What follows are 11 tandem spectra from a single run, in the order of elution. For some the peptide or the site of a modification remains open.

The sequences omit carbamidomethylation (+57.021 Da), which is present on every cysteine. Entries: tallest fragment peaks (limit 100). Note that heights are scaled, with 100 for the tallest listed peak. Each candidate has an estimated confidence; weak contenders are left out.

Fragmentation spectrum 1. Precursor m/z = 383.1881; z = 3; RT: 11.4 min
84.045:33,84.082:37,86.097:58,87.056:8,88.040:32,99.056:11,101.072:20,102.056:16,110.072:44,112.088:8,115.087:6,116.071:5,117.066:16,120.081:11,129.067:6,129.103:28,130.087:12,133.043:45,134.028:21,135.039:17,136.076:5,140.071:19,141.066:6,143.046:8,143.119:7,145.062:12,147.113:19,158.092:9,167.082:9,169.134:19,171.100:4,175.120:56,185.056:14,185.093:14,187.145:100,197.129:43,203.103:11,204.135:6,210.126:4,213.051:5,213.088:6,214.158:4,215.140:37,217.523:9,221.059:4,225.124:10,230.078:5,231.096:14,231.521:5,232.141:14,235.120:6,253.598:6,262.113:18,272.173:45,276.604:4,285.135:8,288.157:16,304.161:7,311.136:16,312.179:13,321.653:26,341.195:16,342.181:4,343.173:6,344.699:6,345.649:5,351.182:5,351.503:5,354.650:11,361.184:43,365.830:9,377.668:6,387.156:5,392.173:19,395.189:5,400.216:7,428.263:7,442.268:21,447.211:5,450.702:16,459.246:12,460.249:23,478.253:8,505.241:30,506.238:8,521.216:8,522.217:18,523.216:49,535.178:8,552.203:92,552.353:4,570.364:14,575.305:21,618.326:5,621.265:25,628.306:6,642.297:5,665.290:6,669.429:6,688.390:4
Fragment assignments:
y1 +K: 147.113
y2 +G: 204.135
y3 +H: 341.195
y3++: 171.100
y4 +H: 478.253
y5 +P: 575.305
y5++: 288.157
y6 +L: 688.390
y6++: 344.699
b2 +DN: 230.078
y1-H2O: 129.103
y1-NH3: 130.087
y7-H2O++: 400.216
b2-NH3: 213.051
a1: 88.040
immonium E-H2O: 84.045
immonium K-NH3: 84.082
immonium L/I: 86.097
immonium N: 87.056
immonium E: 102.056
immonium H: 110.072
Top hit: DNTELPHHGK (firm)

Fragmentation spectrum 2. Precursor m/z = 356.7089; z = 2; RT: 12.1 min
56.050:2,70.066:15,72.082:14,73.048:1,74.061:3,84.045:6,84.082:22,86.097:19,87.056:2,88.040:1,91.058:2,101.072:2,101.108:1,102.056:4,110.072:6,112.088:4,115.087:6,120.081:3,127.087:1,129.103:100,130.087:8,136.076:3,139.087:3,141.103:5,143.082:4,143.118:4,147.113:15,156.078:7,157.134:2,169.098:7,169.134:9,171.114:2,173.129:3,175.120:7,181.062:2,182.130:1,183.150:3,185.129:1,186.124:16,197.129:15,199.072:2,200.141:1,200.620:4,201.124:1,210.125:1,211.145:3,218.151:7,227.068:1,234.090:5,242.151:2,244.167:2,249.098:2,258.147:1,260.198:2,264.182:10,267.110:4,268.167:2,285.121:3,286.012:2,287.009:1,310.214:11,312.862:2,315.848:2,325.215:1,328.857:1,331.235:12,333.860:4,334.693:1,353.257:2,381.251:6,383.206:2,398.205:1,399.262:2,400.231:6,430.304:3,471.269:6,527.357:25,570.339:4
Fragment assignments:
y1 +R: 175.120
y3 +PQ: 400.231
y4 +A: 471.269
y5 +V: 570.339
b2 +AA: 143.082
b3 +V: 242.151
y3-NH3: 383.206
a2: 115.087
immonium P: 70.066
immonium V: 72.082
immonium Q-NH3: 84.045
immonium Q: 101.072
immonium R-NH3: 112.088
Top hit: AAVAPQR (fair)

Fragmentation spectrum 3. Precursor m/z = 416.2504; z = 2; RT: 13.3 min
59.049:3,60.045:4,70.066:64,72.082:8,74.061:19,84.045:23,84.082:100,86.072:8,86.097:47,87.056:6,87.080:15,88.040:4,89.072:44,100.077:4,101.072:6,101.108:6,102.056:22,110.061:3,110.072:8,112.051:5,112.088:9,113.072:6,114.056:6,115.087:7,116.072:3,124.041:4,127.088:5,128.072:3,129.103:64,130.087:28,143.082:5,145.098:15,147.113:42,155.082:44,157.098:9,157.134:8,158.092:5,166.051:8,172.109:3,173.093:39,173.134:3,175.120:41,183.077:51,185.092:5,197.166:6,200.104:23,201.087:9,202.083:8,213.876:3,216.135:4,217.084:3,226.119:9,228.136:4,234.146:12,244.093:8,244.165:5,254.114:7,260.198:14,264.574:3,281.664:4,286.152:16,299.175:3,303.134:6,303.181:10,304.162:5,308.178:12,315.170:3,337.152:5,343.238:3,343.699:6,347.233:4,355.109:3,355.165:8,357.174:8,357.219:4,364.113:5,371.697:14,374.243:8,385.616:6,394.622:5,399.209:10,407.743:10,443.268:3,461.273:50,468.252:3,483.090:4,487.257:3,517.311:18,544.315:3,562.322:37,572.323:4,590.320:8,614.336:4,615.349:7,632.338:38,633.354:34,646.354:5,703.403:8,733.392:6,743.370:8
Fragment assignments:
y1 +K: 147.113
y2 +L: 260.198
y3 +N: 374.243
y4 +S: 461.273
y5 +E: 590.320
y6 +L: 703.403
y1-H2O: 129.103
y1-NH3: 130.087
y3-NH3: 357.219
y4-H2O: 443.268
a1: 101.108
a3: 343.238
parent-NH3++: 407.743
immonium S: 60.045
immonium E-H2O: 84.045
immonium K-NH3: 84.082
immonium L/I: 86.097
immonium N: 87.056
immonium E: 102.056
Top hit: KLESNLK (firm)

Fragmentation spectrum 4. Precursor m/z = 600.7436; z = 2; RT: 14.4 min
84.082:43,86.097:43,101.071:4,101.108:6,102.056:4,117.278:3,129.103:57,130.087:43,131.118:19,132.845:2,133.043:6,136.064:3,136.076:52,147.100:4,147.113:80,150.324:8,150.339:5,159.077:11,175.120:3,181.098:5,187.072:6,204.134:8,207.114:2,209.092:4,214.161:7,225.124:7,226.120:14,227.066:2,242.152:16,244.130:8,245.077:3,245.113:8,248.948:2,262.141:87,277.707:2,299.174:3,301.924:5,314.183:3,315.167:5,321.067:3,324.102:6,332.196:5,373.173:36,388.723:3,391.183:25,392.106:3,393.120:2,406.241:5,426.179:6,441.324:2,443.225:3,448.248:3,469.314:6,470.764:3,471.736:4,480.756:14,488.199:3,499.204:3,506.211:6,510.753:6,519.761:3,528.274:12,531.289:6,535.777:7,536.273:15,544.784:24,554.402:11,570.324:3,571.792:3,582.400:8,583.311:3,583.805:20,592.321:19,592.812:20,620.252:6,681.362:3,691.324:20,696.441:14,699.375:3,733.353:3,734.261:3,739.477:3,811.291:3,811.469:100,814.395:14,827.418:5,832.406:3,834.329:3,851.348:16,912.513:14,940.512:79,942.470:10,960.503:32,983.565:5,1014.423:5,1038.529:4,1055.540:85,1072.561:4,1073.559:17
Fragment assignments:
y1 +K: 147.113
y2 +G: 204.134
y3 +Q: 332.196
y5 +AQ: 531.289
y6 +C: 691.324
y7 +C: 851.348
y7++: 426.179
y8 +Y: 1014.423
b2 +DA: 187.072
y1-H2O: 129.103
y1-NH3: 130.087
y3-H2O: 314.183
y3-NH3: 315.167
y4-NH3: 443.225
y7-NH3: 834.329
y8-NH3++: 499.204
a2: 159.077
int CCA: 392.106
immonium K-NH3: 84.082
immonium Q: 101.071
immonium K: 101.108
immonium C(cam): 133.043
immonium Y: 136.076
Top hit: DAYCCAQQGK (firm)

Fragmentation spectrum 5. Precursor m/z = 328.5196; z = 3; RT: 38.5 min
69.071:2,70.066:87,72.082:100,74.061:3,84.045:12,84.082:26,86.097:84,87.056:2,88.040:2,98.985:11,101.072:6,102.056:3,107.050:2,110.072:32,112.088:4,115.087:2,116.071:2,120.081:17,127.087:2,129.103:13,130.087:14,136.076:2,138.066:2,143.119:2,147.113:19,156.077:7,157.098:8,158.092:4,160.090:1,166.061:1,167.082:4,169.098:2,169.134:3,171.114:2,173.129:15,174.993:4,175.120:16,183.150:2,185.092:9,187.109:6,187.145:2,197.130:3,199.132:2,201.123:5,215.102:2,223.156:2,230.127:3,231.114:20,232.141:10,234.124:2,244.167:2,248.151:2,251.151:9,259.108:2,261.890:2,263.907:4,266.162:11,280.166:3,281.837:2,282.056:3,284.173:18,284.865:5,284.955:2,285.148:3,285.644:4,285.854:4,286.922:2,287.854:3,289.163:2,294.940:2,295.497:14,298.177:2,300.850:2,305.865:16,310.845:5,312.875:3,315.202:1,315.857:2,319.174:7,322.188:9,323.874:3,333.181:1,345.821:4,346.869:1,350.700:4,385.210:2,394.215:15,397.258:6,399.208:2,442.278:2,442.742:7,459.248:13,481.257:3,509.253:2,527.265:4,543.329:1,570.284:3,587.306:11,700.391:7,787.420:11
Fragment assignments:
y1 +R: 175.120
y2 +F: 322.188
y3 +H: 459.248
y3++: 230.127
y4 +Q: 587.306
y5 +L: 700.391
y5++: 350.700
y6 +S: 787.420
y6++: 394.215
y7++ +P: 442.742
y7+++: 295.497
b2 +VP: 197.130
y1-NH3: 158.092
y4-NH3: 570.284
y4-NH3++: 285.644
y6-H2O++: 385.210
a2: 169.134
int PS-CO: 157.098
int PS-H2O: 167.082
int SL-CO: 173.129
int PS: 185.092
int SL: 201.123
int PSL-H2O: 280.166
int PSL: 298.177
immonium P: 70.066
immonium V: 72.082
immonium Q-NH3: 84.045
immonium L/I: 86.097
immonium Q: 101.072
immonium H: 110.072
immonium R-NH3: 112.088
immonium F: 120.081
Top hit: VPSLQHFR (firm)

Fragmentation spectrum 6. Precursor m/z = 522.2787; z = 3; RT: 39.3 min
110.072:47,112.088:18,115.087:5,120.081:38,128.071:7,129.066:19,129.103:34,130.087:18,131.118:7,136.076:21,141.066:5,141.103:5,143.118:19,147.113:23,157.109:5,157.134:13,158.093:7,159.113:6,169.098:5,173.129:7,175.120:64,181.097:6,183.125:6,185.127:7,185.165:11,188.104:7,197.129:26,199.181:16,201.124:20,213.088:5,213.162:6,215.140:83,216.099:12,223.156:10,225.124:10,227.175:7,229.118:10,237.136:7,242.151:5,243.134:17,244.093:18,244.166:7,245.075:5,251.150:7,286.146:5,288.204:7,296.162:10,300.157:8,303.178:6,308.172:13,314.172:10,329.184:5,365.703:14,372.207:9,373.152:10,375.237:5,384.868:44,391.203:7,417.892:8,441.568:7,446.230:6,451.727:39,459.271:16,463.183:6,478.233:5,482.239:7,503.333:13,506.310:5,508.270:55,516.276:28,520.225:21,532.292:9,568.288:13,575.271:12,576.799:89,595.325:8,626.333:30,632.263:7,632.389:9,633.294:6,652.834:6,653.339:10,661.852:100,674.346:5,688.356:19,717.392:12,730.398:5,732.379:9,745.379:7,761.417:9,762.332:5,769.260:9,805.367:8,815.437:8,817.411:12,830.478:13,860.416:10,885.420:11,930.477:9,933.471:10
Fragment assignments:
y1 +R: 175.120
y4 +NAV: 459.271
y6 +RD: 730.398
y6++: 365.703
y8++ +GD: 451.727
y9++ +I: 508.270
y10++ +H: 576.799
y11++ +V: 626.333
y11+++: 417.892
y12++ +A: 661.852
y12+++: 441.568
b2 +EI: 243.134
b3 +A: 314.172
y1-H2O: 157.109
y1-NH3: 158.093
y8-NH3: 885.420
y10-NH3++: 568.288
y12-NH3++: 653.339
b2-H2O: 225.124
b3-H2O: 296.162
b5-H2O: 532.292
a2: 215.140
parent-H2O+++: 516.276
int IA-CO: 157.134
int IA: 185.127
int HI-CO: 223.156
int VH: 237.136
int HI: 251.150
int AVH: 308.172
immonium H: 110.072
immonium R-NH3: 112.088
Top hit: EIAVHIGDRDNAVR (firm)

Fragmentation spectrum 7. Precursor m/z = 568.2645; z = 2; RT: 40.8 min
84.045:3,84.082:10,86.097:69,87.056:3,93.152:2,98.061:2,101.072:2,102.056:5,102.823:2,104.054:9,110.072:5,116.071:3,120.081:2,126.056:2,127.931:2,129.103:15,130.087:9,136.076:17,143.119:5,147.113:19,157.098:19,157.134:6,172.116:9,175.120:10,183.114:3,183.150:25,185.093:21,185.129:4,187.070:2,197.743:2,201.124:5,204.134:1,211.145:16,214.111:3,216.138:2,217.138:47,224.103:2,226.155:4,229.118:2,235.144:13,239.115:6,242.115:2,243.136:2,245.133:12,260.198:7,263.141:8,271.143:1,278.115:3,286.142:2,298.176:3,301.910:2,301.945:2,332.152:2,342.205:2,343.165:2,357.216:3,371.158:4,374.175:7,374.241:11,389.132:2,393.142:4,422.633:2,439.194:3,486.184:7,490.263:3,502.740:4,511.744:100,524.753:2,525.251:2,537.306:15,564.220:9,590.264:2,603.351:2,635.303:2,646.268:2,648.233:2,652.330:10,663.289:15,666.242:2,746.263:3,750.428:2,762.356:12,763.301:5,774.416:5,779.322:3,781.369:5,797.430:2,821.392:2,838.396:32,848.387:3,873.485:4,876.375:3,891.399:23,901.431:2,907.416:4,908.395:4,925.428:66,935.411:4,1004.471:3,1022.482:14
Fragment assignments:
y1 +R: 175.120
y4 +CND: 564.220
y5 +V: 663.289
y5++: 332.152
y6 +V: 762.356
y7 +E: 891.399
y8++ +I: 502.740
b2 +MI: 245.133
b3 +E: 374.175
y5-NH3: 646.268
a2: 217.138
int IEV: 342.205
immonium E-H2O: 84.045
immonium L/I: 86.097
immonium N: 87.056
immonium E: 102.056
immonium M: 104.054
Top hit: MIEVVCNDR (firm)
Probably co-isolated: VYVGNLGTGAGK (2+, m/z 568.31): y1 147.113, y2 204.134, b2 263.141, y6 490.263, y7 603.351, y9 774.416, y10 873.485

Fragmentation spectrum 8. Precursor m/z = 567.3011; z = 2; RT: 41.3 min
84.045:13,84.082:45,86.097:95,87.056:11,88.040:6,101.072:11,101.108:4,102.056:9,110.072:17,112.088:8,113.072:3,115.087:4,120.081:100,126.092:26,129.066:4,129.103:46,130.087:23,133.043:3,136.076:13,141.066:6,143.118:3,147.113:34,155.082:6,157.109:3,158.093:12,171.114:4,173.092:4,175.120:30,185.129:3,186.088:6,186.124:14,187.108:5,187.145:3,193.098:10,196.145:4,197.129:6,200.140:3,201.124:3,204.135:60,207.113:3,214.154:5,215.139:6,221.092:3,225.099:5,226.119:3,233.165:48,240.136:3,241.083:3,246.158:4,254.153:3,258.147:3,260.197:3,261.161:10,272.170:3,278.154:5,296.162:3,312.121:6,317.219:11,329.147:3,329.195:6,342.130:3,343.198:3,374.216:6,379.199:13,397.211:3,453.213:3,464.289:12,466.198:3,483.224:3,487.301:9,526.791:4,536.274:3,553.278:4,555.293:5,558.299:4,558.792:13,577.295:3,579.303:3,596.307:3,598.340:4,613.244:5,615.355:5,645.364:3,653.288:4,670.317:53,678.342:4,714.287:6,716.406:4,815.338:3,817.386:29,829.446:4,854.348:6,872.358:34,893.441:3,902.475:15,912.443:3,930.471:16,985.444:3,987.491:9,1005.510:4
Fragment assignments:
y1 +K: 147.113
y2 +G: 204.135
y3 +L: 317.219
y4 +F: 464.289
b3 +RTA: 329.195
b5 +PE: 555.293
b6 +D: 670.317
b7 +F: 817.386
b8 +L: 930.471
b9 +G: 987.491
y1-H2O: 129.103
y1-NH3: 130.087
y2-H2O: 186.124
y2-NH3: 187.108
b6-NH3: 653.288
a8: 902.475
parent-H2O++: 558.299
parent-NH3++: 558.792
int LG-CO: 143.118
int TA-H2O: 155.082
int LG: 171.114
int TA: 173.092
int PED: 342.130
immonium E-H2O: 84.045
immonium K-NH3: 84.082
immonium L/I: 86.097
immonium D: 88.040
immonium K: 101.108
immonium E: 102.056
immonium R-NH3: 112.088
immonium F: 120.081
Top hit: RTAPEDFLGK (firm)
Probably co-isolated: FLGTTCYDR (2+, m/z 566.76): y1 175.120, b2 261.161, y3 453.213, y4 613.244, y5 714.287, y6 815.338, y7 872.358, y8 985.444

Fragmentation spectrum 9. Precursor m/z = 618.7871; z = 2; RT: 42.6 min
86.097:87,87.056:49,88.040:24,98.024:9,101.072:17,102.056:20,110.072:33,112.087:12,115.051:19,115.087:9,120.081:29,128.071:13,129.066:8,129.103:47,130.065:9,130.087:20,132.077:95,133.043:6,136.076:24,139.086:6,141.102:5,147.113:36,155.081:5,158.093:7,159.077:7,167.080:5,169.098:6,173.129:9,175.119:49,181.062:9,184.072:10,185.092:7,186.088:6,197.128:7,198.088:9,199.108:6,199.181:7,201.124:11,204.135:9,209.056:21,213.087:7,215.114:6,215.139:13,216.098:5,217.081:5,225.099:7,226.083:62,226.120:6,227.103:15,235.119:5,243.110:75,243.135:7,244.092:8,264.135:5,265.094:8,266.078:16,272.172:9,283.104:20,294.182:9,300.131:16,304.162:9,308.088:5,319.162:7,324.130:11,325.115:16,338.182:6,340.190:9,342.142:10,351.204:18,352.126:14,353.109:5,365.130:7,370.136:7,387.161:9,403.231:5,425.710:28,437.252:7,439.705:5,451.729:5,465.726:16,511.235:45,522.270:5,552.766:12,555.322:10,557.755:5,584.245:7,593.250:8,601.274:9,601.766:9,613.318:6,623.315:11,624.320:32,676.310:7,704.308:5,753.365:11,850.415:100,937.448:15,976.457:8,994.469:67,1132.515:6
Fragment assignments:
y1 +K: 147.113
y2 +F: 294.182
y3 +G: 351.204
y4 +C: 511.235
y5 +I: 624.320
y6 +E: 753.365
y7 +P: 850.415
y7++: 425.710
y8 +S: 937.448
y9 +G: 994.469
b2 +NQ: 243.110
b3 +G: 300.131
b4 +S: 387.161
y1-H2O: 129.103
y1-NH3: 130.087
y9-H2O: 976.457
y10-H2O++: 552.766
b2-H2O: 225.099
b2-NH3: 226.083
b3-NH3: 283.104
b4-NH3: 370.136
a1: 87.056
a2: 215.114
int QG-CO: 158.093
int SP-H2O: 167.080
int SP: 185.092
int QG: 186.088
int PE-CO: 199.108
int EI-CO: 215.139
int PE: 227.103
int EI: 243.135
int PEI: 340.190
int CGF: 365.130
int PEICGF: 704.308
immonium L/I: 86.097
immonium Q: 101.072
immonium E: 102.056
immonium F: 120.081
immonium C(cam): 133.043
Top hit: NQGSPEICGFK (firm)

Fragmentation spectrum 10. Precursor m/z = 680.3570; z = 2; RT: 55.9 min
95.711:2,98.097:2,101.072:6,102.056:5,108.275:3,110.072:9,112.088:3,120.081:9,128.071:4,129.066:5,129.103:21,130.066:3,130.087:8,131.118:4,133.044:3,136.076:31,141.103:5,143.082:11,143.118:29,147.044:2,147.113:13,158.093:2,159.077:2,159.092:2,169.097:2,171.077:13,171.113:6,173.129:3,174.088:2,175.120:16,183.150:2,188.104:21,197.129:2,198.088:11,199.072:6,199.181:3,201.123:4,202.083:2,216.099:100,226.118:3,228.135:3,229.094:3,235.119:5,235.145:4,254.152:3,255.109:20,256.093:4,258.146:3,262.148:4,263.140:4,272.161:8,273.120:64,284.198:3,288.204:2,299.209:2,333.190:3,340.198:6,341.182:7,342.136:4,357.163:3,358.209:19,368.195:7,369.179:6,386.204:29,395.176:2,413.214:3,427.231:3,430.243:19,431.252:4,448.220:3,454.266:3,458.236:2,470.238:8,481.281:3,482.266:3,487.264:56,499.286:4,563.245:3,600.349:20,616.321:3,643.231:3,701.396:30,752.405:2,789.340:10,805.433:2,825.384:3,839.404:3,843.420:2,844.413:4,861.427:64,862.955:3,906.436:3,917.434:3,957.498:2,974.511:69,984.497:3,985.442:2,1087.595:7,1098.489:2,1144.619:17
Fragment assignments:
y1 +R: 175.120
y2 +S: 262.148
y3 +A: 333.190
y4 +P: 430.243
y5 +G: 487.264
y6 +I: 600.349
y7 +T: 701.396
y8 +C: 861.427
y9 +I: 974.511
y10 +I: 1087.595
y11 +G: 1144.619
b2 +NT: 216.099
b3 +G: 273.120
b4 +I: 386.204
b5 +I: 499.286
y1-NH3: 158.093
y4-NH3: 413.214
y5-NH3: 470.238
y8-H2O: 843.420
b2-H2O: 198.088
b2-NH3: 199.072
b3-H2O: 255.109
b3-NH3: 256.093
b4-H2O: 368.195
b4-NH3: 369.179
b5-H2O: 481.281
b5-NH3: 482.266
a2: 188.104
a4: 358.209
int PA-CO: 141.103
int GI-CO: 143.118
int TG: 159.077
int PA: 169.097
int GI: 171.113
int GPA: 226.118
int TGI-H2O: 254.152
int TGI: 272.161
int GII: 284.198
immonium R-NH3: 112.088
immonium C(cam): 133.044
Top hit: NTGIICTIGPASR (firm)

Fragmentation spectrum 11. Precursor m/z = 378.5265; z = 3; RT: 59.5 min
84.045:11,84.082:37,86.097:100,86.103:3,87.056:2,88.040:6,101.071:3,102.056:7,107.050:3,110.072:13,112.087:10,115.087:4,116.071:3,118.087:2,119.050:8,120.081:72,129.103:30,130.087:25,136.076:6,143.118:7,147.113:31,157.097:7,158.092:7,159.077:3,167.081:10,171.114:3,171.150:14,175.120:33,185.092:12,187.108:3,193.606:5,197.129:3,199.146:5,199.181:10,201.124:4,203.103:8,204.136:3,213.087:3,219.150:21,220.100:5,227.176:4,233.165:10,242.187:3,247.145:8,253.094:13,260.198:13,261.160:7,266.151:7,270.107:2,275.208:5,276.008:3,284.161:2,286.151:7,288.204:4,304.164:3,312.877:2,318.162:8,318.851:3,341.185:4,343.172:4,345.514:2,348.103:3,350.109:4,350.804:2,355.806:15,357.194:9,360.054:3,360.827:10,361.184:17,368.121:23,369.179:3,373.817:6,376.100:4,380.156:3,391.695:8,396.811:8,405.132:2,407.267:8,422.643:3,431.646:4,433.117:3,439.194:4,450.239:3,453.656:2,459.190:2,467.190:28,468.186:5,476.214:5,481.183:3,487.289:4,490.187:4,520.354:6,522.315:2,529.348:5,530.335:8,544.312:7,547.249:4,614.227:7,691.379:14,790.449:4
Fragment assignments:
y1 +K: 147.113
y2 +L: 260.198
y3 +F: 407.267
y3++: 204.136
y4 +L: 520.354
b2 +DH: 253.094
b3 +D: 368.121
b4 +V: 467.190
b5 +M[+15.9949]: 614.227
y1-H2O: 129.103
y1-NH3: 130.087
y2-H2O: 242.187
b3-H2O: 350.109
a1: 88.040
a4: 439.194
parent-CH4SO+++: 357.194
immonium K-NH3: 84.082
immonium L/I: 86.097
immonium H: 110.072
immonium F: 120.081
Top hit: DHDVM[+15.9949]LFLK (firm)
Probably co-isolated: VVFVFGPDKK (3+, m/z 379.22): b2 199.146, y2 275.208, y4 487.289, y5 544.312, y6 691.379, y7 790.449

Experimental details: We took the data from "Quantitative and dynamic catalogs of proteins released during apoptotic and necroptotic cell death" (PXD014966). The origin of the sample is Homo sapiens. Conditions of this sample: time: 7 h; method: label-free. The proteins underwent trypsin digestion. Fragmentation = HCD.